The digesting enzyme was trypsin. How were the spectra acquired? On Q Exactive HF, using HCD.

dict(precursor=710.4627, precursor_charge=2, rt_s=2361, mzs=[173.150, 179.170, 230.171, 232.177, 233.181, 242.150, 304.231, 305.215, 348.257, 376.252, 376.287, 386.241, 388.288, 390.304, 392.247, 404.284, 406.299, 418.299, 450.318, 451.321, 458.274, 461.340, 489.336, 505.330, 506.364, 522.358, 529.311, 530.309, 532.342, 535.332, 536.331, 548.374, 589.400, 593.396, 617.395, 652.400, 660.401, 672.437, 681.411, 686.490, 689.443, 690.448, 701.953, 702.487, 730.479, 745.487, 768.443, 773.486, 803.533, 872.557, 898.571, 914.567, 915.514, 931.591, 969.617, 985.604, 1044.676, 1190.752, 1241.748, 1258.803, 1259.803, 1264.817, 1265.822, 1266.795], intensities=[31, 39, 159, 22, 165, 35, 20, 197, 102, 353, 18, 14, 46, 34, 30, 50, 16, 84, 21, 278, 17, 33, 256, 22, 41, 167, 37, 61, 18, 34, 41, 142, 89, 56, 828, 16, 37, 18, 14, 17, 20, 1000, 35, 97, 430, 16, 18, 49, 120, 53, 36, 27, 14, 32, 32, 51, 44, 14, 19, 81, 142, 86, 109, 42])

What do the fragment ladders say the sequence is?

Given a precursor m/z of 710.4627 and a charge of 2+, the neutral mass equals 1418.911 Da.

y series (read from the C-terminus; start 19.018, water plus a proton):
y1 451.321: +432.303 = K(+304.21)
y2 522.358: +71.037 = A
y3 593.396: +71.038 = A
y4 690.448: +97.052 = P
y5 803.533: +113.085 = L/I
y6 931.591: +128.058 = Q
y7 1044.676: +113.085 = L/I
End of the y ladder to MH+: 375.24 = A with the terminal +304.21

From the N-terminus, the b series, with one proton (1.007) as its origin:
b1 376.252: +375.245 = A with the terminal +304.21
b2 489.336: +113.084 = L/I
b3 617.395: +128.059 = Q
b4 730.479: +113.084 = L/I
b6 898.571: +168.092 = a mass that would fit A + P
Interval from the last b ion to the full peptide (MH+ less H2O): 503.34 = a mass that would fit A + K(+304.21)

The peptide in the match is [TMTpro]-ALQIPAAK[TMTpro], at 1418.911 Da by calculation. These steps cannot tell L from I.

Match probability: 0.99
Assignments: 242.150 = internal LQ | 305.215 = intact tag | 348.257 = a1 | 376.252 = b1 | 451.321 = y1 | 461.340 = a2 | 489.336 = b2 | 505.330 = y2-NH3 | 522.358 = y2 | 589.400 = a3 | 593.396 = y3 | 617.395 = b3 | 672.437 = y4-H2O | 690.448 = y4 | 701.953 = precursor-NH3 2+ | 702.487 = a4 | 730.479 = b4 | 803.533 = y5 | 898.571 = b6 | 914.567 = y6-NH3 | 931.591 = y6 | 1044.676 = y7